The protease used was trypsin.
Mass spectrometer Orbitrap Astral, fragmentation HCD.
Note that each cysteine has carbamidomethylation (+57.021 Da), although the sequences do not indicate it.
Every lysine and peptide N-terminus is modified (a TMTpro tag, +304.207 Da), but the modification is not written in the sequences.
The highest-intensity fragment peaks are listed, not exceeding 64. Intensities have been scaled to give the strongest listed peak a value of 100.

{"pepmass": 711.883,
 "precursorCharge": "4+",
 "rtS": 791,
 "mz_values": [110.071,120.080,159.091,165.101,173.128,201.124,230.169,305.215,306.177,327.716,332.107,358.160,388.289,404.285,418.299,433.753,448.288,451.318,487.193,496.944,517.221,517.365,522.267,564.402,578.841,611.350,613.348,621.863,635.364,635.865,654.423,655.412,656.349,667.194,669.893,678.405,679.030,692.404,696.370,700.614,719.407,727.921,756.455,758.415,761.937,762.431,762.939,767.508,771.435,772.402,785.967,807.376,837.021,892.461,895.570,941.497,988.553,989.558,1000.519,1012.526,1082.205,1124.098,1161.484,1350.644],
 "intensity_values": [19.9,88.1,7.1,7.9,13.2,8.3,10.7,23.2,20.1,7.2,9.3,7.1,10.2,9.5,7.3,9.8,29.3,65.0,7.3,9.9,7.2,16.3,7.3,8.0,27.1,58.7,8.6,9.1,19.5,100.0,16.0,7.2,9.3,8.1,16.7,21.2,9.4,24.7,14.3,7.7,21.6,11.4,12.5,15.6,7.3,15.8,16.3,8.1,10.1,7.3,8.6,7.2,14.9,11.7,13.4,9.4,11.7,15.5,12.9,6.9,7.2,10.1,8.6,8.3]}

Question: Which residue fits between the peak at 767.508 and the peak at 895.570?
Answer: The gap amounts to 128.062; the matching residue is glutamine (Q) at residue mass 128.059.

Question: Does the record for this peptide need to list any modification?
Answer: Modifications to report: none.

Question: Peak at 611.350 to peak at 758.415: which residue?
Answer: The difference is 147.065, which corresponds to phenylalanine (F), residue mass 147.068.

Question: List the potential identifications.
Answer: VIHLQFNNIASITDDTFCK
Match probability: 99%

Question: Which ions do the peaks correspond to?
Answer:
ion	m/z
b(8)^2+	635.865
immonium F	120.080
y(1)	451.318
y(2)	611.350
b(5)^2+	448.288
b(7)^2+	578.841
b(9)^2+	692.404
cleaved tag	305.215
b(10)-17^2+	719.407
y(2)^2+	306.177
immonium H	110.071
b(11)-18^2+ isotope	762.939
b(2)	517.365
b(3)	654.423
b(11)-18^2+	762.431
y(3)	758.415
b(5)	895.570
int(SI-28)	173.128
b(10)^2+	727.921
b(11)^2+	771.435
b(1)	404.285
int(TDD)	332.107
int(SI)	201.124
b(4)	767.508
b(3)^2+	327.716